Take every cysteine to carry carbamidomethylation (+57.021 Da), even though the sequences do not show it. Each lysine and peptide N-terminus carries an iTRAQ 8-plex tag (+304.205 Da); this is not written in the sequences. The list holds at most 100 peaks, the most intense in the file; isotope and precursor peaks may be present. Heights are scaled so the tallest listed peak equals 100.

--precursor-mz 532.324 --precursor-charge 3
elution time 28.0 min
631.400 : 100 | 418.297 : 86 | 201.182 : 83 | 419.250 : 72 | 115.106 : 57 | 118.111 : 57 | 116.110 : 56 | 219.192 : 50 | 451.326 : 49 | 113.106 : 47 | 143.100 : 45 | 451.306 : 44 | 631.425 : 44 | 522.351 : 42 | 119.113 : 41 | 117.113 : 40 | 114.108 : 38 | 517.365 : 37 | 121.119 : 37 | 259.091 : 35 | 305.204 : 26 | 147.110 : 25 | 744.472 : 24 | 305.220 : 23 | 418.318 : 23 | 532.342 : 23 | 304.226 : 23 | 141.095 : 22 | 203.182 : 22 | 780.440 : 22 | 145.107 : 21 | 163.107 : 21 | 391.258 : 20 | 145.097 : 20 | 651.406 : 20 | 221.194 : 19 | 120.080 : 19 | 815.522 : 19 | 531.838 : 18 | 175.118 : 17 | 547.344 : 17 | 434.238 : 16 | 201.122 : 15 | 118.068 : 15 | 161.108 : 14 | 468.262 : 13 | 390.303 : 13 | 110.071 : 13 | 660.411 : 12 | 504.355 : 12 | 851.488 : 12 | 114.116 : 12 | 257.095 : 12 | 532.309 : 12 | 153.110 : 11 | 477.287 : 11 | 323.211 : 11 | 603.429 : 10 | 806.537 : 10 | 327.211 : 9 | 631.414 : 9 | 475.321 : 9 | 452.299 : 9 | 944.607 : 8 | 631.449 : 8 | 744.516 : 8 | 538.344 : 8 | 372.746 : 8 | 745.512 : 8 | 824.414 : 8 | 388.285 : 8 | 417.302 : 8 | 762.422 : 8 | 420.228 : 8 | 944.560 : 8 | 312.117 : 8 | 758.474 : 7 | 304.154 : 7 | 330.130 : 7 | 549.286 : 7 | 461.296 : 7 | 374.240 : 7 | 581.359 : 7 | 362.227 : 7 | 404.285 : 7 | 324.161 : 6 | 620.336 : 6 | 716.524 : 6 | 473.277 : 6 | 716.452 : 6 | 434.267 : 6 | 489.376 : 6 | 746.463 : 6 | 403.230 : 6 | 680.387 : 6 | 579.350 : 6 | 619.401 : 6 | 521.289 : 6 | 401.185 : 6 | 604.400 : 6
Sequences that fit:
1) IVNLAEEAK	almost certain
Chemical formula: C57[13C]14H123N17[15N]2O21
Explained intensity: 36%
Bond coverage: 8 of 8
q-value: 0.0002
Observed mass: 1593.950 Da
Fragment ions: y1 = 451.326, y2 = 522.351, y3 = 651.406, y4 = 780.440, y5 = 851.488, b1 = 418.297, b2 = 517.365, b3 = 631.414, b5 = 815.522, b6 = 944.560, y4-H2O = 762.422, a1 = 390.303, a2 = 489.376, int AEE-H2O = 312.117, int AEE = 330.130, reporter ion = 113.106, reporter ion = 114.108, reporter ion = 114.116, reporter ion = 115.106, reporter ion = 116.110, reporter ion = 117.113, reporter ion = 118.111, reporter ion = 119.113, reporter ion = 121.119

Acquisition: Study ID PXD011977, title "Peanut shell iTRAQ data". organism=Arachis hypogaea. Sample conditions: run type: fraction series; material: shell; extract: high-pH reversed-phase peptide fraction; itraq channels: mixed treatment conditions. The peptides come from proteins digested with trypsin. These spectra were measured on TripleTOF 5600.